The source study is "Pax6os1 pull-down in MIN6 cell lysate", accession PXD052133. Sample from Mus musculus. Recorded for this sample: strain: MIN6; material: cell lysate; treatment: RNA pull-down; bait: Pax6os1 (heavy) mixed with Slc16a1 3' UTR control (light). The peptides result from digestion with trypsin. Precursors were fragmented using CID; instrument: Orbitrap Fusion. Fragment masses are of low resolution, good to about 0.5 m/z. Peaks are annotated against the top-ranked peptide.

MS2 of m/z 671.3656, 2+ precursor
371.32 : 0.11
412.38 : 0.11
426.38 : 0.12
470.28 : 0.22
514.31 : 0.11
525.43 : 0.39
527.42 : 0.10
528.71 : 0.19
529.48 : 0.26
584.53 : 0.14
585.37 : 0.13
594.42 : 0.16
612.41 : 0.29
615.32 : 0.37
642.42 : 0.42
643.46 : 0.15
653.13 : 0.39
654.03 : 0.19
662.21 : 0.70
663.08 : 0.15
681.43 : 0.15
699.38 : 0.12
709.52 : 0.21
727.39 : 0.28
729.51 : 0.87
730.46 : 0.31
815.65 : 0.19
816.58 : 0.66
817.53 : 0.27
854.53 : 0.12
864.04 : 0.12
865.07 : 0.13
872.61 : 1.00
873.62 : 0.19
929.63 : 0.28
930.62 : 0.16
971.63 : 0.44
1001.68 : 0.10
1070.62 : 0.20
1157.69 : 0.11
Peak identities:
y4: 514.31
y5: 615.32
y7: 815.65
y8: 872.61
y9: 971.63
y10: 1070.62
b4: 371.32
b5: 470.28
b6: 527.42
b8: 727.39
b12: 1157.69
y8-H2O: 854.53
b8-H2O: 709.52
precursor-H2O²⁺: 662.21
y8+i: 873.62
Proposed peptide: TAVVVGTVTDDVR[+10.0083] [99%]
Modified residues: a heavy SILAC label on R13
Share of listed intensity explained: 41%
Backbone bonds with an ion: 7 of 12
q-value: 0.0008
From protein: Large ribosomal subunit protein eL18 (Rpl18, P35980)
Protein positions: 79-91
Measured neutral mass: 1340.717 Da